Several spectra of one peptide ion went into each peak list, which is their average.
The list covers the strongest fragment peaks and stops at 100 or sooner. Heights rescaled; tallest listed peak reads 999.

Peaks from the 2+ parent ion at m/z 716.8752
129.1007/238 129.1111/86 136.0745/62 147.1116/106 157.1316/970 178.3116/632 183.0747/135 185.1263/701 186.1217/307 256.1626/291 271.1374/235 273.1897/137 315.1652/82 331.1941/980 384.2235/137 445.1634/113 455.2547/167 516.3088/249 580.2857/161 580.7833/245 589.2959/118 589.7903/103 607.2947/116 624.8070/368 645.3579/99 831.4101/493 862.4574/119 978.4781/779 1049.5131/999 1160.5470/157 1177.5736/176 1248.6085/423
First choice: AIAQAFDAEGKPSK
Est. probability: 99%
Mods: none | Calculated monoisotopic mass: 1431.7358 Da | Source protein: Glycine--tRNA ligase beta subunit (glyS, P00961) | Order not fixed by the main ion series: A1-I2, D7-E9, G10-K11, P12-S13
Explained peaks: 1049.51 y10; 331.19 y3; 157.13 a2; 978.48 y9; 185.13 b2; 831.41 y8; 1248.61 y12; 624.81 y12(2+); 186.12 int(GK); 256.16 b3; 516.31 y5; 129.10 y1-18; 271.14 int(AQA); 1177.57 y11; 455.25 b5; 580.29 y11-18(2+); 1160.55 y11-17; 384.22 b4; 589.30 y11(2+); 147.11 y1; 589.79 y11(2+) 13C; 315.17 int(EGK)

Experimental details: Sampled organism(s): Escherichia coli. Fragment ions were generated by HCD.